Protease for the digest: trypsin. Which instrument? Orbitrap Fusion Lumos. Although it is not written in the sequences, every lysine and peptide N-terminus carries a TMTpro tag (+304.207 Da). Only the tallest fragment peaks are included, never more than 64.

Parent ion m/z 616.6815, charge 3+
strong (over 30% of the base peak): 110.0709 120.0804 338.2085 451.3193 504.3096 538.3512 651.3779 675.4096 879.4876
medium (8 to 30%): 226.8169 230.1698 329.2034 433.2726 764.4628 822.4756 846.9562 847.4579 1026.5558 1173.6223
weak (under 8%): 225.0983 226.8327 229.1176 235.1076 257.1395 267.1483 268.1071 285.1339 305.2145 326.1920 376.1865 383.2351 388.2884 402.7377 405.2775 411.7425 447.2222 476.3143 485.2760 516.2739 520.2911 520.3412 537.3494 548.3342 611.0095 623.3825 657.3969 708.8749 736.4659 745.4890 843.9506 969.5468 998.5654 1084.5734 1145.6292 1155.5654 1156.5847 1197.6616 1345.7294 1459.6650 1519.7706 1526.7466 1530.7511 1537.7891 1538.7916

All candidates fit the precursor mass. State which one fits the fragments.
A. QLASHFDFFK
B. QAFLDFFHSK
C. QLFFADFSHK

Option B: QAFLDFFHSK. A count of matched b and y ions gives 2 for A, 17 for B and 8 for C.

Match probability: 0.99
Peak assignments: 110.0709 Imm-H, 120.0804 Imm-F, 225.0983 internal-HS, 229.1176 internal-LD, 257.1395 internal-FH-CO, 285.1339 internal-FH, 305.2145 whole tag, 329.2034 y3-H2O^2, 338.2085 y3^2, 376.1865 internal-FLD, 402.7377 y4-H2O^2, 405.2775 a1, 411.7425 y4^2, 433.2726 b1, 447.2222 internal-AFLD, 451.3193 y1, 476.3143 a2, 485.2760 y5^2, 504.3096 b2, 520.3412 y2-H2O, 538.3512 y2, 611.0095 parent-NH3^3, 623.3825 a3, 651.3779 b3, 657.3969 y3-H2O, 675.4096 y3, 736.4659 a4, 764.4628 b4, 822.4756 y4, 879.4876 b5, 969.5468 y5, 998.5654 a6, 1026.5558 b6, 1084.5734 y6, 1145.6292 a7, 1173.6223 b7, 1197.6616 y7